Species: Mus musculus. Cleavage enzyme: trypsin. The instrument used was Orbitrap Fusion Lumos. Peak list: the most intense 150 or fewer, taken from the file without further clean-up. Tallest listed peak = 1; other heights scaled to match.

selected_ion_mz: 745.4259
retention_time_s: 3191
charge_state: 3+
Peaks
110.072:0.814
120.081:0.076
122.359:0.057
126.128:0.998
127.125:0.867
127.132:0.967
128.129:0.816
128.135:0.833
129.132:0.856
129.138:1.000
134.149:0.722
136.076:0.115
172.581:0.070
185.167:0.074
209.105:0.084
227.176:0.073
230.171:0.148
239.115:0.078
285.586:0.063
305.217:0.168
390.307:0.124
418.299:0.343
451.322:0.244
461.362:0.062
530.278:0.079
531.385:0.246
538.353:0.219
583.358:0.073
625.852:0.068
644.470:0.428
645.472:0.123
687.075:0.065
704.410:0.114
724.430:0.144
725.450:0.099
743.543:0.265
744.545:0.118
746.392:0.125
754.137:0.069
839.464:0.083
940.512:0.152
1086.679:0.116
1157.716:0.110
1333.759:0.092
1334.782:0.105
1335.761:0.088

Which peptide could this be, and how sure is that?
[TMTpro]-ILLVIDDAHTDWSK[TMTpro]
Chance of being right: 0.90

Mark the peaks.
y1 451.322
y2 538.353
y3 724.430
y4 839.464
y5 940.512
b1 418.299
b2 531.385
b3 644.470
b4 743.543
b7 1086.679
b8 1157.716
y6-H2O^2 530.278
a1 390.307
internal-AH 209.105
internal-LL 227.176
internal-HT 239.115
Imm-H 110.072
whole tag 305.217
tag reporter 126.128
tag reporter 127.125
tag reporter 127.132
tag reporter 128.129
tag reporter 128.135
tag reporter 129.132
tag reporter 129.138
tag reporter 134.149
b3 iso1 645.472
b4 iso1 744.545

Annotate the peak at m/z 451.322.
The ion y1 gives the peak at m/z 451.322; it corresponds to the last residue (K), charge 1+.

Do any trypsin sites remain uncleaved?
Zero missed sites.